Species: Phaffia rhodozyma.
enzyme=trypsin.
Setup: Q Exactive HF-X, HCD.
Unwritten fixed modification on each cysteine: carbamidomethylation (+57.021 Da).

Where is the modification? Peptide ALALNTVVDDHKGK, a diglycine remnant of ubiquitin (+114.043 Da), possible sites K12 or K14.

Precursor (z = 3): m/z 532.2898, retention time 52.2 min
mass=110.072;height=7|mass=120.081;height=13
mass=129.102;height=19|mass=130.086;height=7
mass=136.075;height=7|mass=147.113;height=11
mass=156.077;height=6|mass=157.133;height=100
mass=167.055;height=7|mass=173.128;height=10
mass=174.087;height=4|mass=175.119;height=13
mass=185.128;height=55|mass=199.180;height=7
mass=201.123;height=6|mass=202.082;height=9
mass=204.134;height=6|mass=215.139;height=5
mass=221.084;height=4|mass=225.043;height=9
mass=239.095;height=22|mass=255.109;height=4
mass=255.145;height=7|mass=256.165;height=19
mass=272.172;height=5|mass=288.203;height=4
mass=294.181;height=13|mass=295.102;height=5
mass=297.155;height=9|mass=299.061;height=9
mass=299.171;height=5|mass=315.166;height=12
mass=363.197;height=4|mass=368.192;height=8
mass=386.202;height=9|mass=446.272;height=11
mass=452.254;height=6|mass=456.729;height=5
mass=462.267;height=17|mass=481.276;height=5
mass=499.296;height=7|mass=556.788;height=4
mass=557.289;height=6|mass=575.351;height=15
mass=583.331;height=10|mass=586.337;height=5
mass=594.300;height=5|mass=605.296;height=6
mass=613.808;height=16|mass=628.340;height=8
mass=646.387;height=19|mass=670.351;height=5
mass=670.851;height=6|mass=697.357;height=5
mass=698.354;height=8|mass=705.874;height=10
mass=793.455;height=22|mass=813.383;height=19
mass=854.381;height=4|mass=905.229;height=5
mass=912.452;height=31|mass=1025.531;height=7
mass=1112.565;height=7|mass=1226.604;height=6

Modification site K12, peptide ALALNTVVDDHK(gg)GK. Modification at K12 explains y1 at 147.113 and y2 at 204.134; modification at K14 does not.

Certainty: 99%
Peak assignments: imm(H) at 110.072, y1-H2O at 129.102, y1-NH3 at 130.086, y1 at 147.113, a2 at 157.133, internal-TV-CO at 173.128, b2 at 185.128, internal-TV at 201.123, y2 at 204.134, b3 at 256.165, internal-NTV-H2O at 297.155, internal-ALN at 299.171, internal-NTV at 315.166, y3 at 446.272, y7²⁺ at 456.729, y9²⁺ at 556.788, y4 at 583.331, y10-NH3²⁺ at 605.296, y10²⁺ at 613.808, y11²⁺ at 670.351, y11²⁺ 13C at 670.851, y12-NH3²⁺ at 697.357, y5 at 698.354, y12²⁺ at 705.874, y6 at 813.383, y7 at 912.452, y9 at 1112.565, y10 at 1226.604